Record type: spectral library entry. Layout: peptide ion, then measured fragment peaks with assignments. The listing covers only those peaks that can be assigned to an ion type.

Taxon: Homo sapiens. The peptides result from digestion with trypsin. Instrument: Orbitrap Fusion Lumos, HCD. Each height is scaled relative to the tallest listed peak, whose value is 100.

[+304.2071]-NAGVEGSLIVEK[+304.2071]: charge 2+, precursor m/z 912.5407
419.258(48)[b1] 451.321(87)[y1] 490.295(45)[b2] 580.364(65)[y2] 646.386(49)[b4] 679.432(88)[y3]
775.428(44)[b5] 792.517(51)[y4] 919.482(49)[b7] 1032.567(74)[b8] 1049.656(41)[y7] 1145.651(100)[b9]
1178.697(44)[y8] 1244.719(61)[b10] 1373.763(55)[b11]
Match probability: 99%

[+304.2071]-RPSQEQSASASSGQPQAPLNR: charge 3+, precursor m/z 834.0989
175.119(9)[y1] 226.118(10)[internal QP] 297.155(8)[internal PQA] 398.227(22)[y7^2+] 451.754(12)[b5^2+] 482.272(9)[y4-NH3]
499.298(38)[y4] 559.300(13)[b7^2+] 570.335(20)[y5] 594.819(22)[b8^2+] 629.329(8)[b9-H2O^2+] 638.334(27)[b9^2+]
664.848(8)[b10-H2O^2+] 673.853(18)[b10^2+] 698.394(8)[y6] 717.369(16)[b11^2+] 751.879(9)[b12-H2O^2+] 760.885(9)[b12^2+]
789.396(9)[b13^2+] 795.447(100)[y7] 828.095(15)[precursor-H2O^3+] 828.426(41)[precursor-NH3^3+] 853.425(46)[b14^2+] 965.981(12)[b16^2+]
980.527(18)[y9] 1001.498(8)[b17^2+] 1067.558(22)[y10] 1154.589(30)[y11] 1225.629(15)[y12] 1312.660(18)[y13]
1383.696(10)[y14] 1470.728(10)[y15] 1577.785(8)[b13] 1705.842(18)[b14]
Match probability: 99%

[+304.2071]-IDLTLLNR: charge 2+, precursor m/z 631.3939
175.119(37)[y1] 272.135(17)[y2-NH3] 289.162(6)[y2] 305.214(8)[tag ion] 385.219(9)[y3-NH3] 390.304(10)[a1]
418.299(20)[b1] 533.326(35)[b2] 616.378(9)[y5] 622.389(12)[precursor-H2O^2+] 622.881(12)[precursor-NH3^2+] 646.410(13)[b3]
729.460(100)[y6] 747.457(36)[b4] 842.530(11)[b5-H2O] 844.488(26)[y7] 860.540(35)[b5] 973.625(12)[b6]
Match probability: 99%

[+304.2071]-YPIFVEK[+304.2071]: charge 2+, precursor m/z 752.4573
183.149(7)[internal PI-CO] 211.144(5)[internal PI] 305.214(21)[tag ion] 358.212(9)[internal PIF] 440.283(41)[a1] 451.320(23)[y1]
457.281(5)[internal PIFV] 468.278(100)[b1] 565.331(5)[b2] 580.363(28)[y2] 650.420(7)[a3] 678.415(19)[b3]
679.431(23)[y3] 797.488(4)[a4] 825.484(17)[b4] 826.499(34)[y4] 924.551(12)[b5] 939.584(6)[y5]
1018.626(3)[y6-H2O] 1036.636(88)[y6] 1053.594(9)[b6]
Match probability: 99%